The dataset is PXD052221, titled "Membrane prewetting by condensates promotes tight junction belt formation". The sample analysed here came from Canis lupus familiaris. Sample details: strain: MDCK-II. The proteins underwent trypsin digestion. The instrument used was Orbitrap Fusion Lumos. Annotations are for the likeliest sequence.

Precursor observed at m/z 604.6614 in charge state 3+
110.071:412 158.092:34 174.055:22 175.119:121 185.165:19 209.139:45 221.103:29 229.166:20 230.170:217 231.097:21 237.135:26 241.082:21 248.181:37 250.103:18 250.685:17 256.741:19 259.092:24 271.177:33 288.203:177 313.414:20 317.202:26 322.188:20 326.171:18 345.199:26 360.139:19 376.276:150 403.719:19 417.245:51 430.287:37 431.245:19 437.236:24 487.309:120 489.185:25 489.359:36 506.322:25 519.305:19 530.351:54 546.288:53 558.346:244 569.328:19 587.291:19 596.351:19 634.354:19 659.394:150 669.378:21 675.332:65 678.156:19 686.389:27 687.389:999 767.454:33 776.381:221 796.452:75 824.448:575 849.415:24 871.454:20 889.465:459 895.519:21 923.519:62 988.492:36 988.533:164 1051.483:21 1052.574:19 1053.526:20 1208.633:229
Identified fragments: 110.07: H immonium, 158.09: y1-NH3, 175.12: y1, 209.14: internal HV-CO, 230.17: whole tag, 231.10: internal TE, 237.14: internal HV, 241.08: internal EE-H2O, 259.09: internal EE, 271.18: y2-NH3, 288.20: y2, 317.20: b1, 360.14: internal TEE, 403.72: b6-H2O++, 417.25: y3, 430.29: b2, 487.31: b3, 489.19: internal TEEE, 530.35: a4, 546.29: y4, 558.35: b4, 569.33: b9++, 659.39: a5, 669.38: b5-H2O, 675.33: y5, 687.39: b5, 776.38: y6, 796.45: a6, 824.45: b6, 871.45: y7-H2O, 889.47: y7, 895.52: a7, 923.52: b7, 988.53: y8
Putative IDs:
* (tmt)-SLGAEHVLTEEELR - high
Share of listed intensity explained: 82%
Backbone bonds with an ion: 13 of 13
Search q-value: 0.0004
Source protein: Enoyl-[acyl-carrier-protein] reductase, mitochondrial (MECR, A0A8I3MYL2)
Neutral mass: 1810.962 Da
Order taken from the database: none